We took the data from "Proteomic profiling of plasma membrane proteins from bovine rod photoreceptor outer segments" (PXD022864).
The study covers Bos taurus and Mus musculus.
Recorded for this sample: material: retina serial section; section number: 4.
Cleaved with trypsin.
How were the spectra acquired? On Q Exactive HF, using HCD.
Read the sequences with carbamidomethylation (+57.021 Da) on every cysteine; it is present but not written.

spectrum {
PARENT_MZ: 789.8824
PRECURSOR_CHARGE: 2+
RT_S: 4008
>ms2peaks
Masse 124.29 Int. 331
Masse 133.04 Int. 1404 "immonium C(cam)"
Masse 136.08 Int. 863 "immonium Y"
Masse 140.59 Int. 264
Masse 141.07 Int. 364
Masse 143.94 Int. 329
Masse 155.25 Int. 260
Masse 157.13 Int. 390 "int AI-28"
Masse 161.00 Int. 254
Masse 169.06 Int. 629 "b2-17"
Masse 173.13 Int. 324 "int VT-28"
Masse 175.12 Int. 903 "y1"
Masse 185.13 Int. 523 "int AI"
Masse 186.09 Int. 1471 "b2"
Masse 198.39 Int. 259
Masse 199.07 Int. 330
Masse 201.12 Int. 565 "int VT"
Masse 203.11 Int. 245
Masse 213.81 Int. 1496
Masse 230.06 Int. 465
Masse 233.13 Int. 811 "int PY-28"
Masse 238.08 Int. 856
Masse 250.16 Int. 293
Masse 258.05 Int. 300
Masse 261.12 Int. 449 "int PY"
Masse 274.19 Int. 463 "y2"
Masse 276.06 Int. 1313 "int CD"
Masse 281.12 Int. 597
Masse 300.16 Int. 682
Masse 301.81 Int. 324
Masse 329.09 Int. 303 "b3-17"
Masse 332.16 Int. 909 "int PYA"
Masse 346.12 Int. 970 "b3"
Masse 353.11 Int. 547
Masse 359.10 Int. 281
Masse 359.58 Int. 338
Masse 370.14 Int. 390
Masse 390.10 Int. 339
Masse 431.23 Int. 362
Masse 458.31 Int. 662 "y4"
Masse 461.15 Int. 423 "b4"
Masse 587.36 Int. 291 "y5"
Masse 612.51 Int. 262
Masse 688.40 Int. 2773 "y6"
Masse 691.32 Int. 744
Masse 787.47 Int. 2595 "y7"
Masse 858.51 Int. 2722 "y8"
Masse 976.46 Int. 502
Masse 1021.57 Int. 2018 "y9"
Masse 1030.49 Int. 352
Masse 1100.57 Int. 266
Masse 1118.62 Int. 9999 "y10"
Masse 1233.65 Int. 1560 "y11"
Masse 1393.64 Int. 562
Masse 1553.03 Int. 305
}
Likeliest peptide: ANCDPYAVTEAIVR
Estimated confidence: secure, 99%
PTMs: only the fixed ones
Formula: C67H107N19O23S
Precursor error: -0.3 ppm
Bonds covered: 11 of 13
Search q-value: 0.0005